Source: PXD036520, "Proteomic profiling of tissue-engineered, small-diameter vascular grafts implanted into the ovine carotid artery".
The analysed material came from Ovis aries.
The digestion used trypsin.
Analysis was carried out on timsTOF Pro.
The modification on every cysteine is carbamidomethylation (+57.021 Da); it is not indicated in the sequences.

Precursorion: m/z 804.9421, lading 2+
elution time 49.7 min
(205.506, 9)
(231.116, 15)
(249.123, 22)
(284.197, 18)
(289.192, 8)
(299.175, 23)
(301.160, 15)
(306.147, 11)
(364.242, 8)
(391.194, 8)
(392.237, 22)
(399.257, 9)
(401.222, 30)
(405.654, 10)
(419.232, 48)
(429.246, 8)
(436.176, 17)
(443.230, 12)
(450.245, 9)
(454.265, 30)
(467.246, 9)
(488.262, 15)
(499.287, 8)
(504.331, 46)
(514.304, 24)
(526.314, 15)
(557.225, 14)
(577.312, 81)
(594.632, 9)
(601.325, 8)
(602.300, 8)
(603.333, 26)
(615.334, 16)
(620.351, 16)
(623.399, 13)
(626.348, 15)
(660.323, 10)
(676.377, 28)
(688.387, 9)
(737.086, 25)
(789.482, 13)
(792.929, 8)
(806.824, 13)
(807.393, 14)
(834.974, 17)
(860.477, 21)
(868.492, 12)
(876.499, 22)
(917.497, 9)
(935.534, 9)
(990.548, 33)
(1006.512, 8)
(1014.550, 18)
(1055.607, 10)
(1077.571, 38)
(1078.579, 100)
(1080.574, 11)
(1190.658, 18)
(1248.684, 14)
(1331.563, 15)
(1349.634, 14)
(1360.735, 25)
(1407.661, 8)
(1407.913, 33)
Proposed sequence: FTLGLSGGSLVSMLAR
Certainty: 90%
Chemical formula: C71H121N19O21S; Monoisotopic mass: 1607.8705 Da; Precursor error: -0.5 ppm; Cleavages seen: 7 of 15; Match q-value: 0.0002; Neutral mass: 1607.870 Da; Order not fixed by the main ion series: F1-T2, L3-G4, S9-V11, S12-R16
Peak identities:
(205.506, 9) ?
(231.116, 15) b2-H2O
(249.123, 22) b2
(284.197, 18) int. LGL
(289.192, 8) ?
(299.175, 23) ?
(301.160, 15) ?
(306.147, 11) ?
(364.242, 8) ?
(391.194, 8) ?
(392.237, 22) ?
(399.257, 9) ?
(401.222, 30) b4-H2O
(405.654, 10) ?
(419.232, 48) b4
(429.246, 8) ?
(436.176, 17) ?
(443.230, 12) ?
(450.245, 9) ?
(454.265, 30) ?
(467.246, 9) ?
(488.262, 15) ?
(499.287, 8) ?
(504.331, 46) ?
(514.304, 24) b5-H2O
(526.314, 15) ?
(557.225, 14) ?
(577.312, 81) y5
(594.632, 9) ?
(601.325, 8) b6-H2O
(602.300, 8) ?
(603.333, 26) ?
(615.334, 16) y13-H2O++
(620.351, 16) ?
(623.399, 13) ?
(626.348, 15) ?
(660.323, 10) ?
(676.377, 28) b7
(688.387, 9) ?
(737.086, 25) ?
(789.482, 13) ?
(792.929, 8) ?
(806.824, 13) ?
(807.393, 14) ?
(834.974, 17) ?
(860.477, 21) ?
(868.492, 12) ?
(876.499, 22) y8
(917.497, 9) ?
(935.534, 9) ?
(990.548, 33) y10
(1006.512, 8) ?
(1014.550, 18) b11-H2O
(1055.607, 10) ?
(1077.571, 38) y11
(1078.579, 100) ?
(1080.574, 11) ?
(1190.658, 18) y12
(1248.684, 14) ?
(1331.563, 15) ?
(1349.634, 14) ?
(1360.735, 25) ?
(1407.661, 8) ?
(1407.913, 33) ?